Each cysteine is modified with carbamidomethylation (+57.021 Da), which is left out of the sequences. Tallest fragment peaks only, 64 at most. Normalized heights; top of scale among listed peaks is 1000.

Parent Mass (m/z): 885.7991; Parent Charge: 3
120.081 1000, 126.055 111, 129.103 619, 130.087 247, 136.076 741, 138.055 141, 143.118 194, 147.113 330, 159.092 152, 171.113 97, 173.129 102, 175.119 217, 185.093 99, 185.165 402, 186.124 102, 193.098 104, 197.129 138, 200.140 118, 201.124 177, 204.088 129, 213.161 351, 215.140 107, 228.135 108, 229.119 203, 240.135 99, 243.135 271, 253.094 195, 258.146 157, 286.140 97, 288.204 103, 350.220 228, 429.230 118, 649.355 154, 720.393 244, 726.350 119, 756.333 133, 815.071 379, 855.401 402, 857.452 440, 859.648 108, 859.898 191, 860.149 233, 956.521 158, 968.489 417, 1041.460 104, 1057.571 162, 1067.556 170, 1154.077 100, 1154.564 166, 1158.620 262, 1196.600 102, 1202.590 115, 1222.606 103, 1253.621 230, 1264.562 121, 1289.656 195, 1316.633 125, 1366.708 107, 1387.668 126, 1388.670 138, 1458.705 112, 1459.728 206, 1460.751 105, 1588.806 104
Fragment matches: 147.113 -> y1 +K, 649.355 -> y6, 720.393 -> y7 +A, 857.452 -> y8 +H, 429.230 -> y8²⁺, 956.521 -> y9 +V, 1057.571 -> y10 +T, 1158.620 -> y11 +T, 1289.656 -> y12 +M, 1588.806 -> y15 +EGL, 815.071 -> y22³⁺, 213.161 -> b2 +VI, 350.220 -> b3 +H, 855.401 -> b7, 968.489 -> b8 +I, 1067.556 -> b9 +V, 1196.600 -> b10 +E, 1253.621 -> b11 +G, 1366.708 -> b12 +L, 129.103 -> y1-H2O, 130.087 -> y1-NH3, 258.146 -> y2-NH3, 185.165 -> a2, 143.118 -> internal GL-CO, 171.113 -> internal GL, 173.129 -> internal TV-CO, 201.124 -> internal TV, 215.140 -> internal EI-CO, 229.119 -> internal VE, 243.135 -> internal EI, 253.094 -> internal HD, 286.140 -> internal VEG, 120.081 -> imm F
Plausible peptides:
1. VIHDNFEIVEGLMTTVHATTATQK	confident, 99%
Error: +14.3 ppm
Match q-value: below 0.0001
Residues the ladder does not order: V1-I2, D4-E7, T19-Q23

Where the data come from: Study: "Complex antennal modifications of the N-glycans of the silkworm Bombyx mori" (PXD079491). The material is from Bombyx mori. The study characterises the N-glycome and N-glycoproteome of the silkworm Bombyx mori larvae and pupae, including virus-susceptible and virus-resistant strains, and finds glucuronylated and phosphorylcholine-modified glycans. The deposited run is a HILIC-enriched tryptic glycopeptide sample used to identify which proteins carry these glycans. Digestion was done with trypsin. The instrument in this experiment was Q Exactive HF; ions were fragmented by HCD.